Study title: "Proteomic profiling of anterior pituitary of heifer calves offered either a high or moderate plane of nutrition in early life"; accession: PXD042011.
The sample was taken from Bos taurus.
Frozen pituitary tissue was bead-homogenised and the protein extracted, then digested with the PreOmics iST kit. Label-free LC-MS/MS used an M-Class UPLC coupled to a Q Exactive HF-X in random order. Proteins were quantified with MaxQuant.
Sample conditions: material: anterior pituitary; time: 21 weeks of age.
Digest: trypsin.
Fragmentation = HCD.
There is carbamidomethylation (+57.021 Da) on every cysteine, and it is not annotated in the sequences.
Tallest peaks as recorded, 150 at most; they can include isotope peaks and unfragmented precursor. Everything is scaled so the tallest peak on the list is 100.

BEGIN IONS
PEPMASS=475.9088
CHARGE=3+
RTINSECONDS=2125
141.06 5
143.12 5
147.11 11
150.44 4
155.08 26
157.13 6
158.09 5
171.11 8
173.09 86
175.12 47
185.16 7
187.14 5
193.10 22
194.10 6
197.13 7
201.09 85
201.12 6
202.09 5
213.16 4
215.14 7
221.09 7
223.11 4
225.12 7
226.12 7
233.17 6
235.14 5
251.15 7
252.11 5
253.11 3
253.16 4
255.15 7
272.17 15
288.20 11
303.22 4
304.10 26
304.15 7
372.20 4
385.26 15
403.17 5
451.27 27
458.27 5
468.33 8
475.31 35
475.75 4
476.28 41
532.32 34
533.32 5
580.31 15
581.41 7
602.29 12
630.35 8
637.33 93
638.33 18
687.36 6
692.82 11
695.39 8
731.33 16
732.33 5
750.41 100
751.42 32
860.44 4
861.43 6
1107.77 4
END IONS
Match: SRQTEEYFLPR (99%)
Elemental formula: C63H96N18O20
Error: -0.2 ppm
Intensity explained: 17%
Backbone bonds with an ion: 7 of 10
Protein: Glutamine-dependent NAD(+) synthetase (NADSYN1, Q3ZBF0)
Peak labels:
* 175.12 = y1
* 532.32 = y4
* 731.33 = b6
* 385.26 = y3
* 272.17 = y2
* 602.29 = b5
* 695.39 = y5
* 255.15 = y2-NH3
* 732.33 = b6 M+1
* 533.32 = y4 M+1
* 158.09 = y1-NH3
* 372.20 = b3
Likely co-fragmented peptide: AELGEYIR (2+), giving b2 201.09, y2 288.20, y3 451.27, y4 580.31, y5 637.33, y6 750.41